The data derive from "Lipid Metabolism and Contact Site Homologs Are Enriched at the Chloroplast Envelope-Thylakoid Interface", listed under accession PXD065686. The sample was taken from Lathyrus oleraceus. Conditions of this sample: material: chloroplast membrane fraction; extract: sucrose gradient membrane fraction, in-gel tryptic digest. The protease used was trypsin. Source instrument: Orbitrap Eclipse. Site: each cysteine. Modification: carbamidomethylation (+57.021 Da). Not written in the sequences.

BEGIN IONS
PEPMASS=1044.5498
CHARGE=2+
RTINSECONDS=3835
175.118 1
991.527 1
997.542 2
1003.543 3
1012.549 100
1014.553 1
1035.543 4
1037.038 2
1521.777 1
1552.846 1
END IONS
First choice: VVSISPFQSEGPRPVM[Oxidation]VSR - 60%
Ions assigned: y1 175.12 | y9-NH3 997.54 | parent-CH4SO^2+ 1012.55 | y9 1014.55 | parent-H2O^2+ 1035.54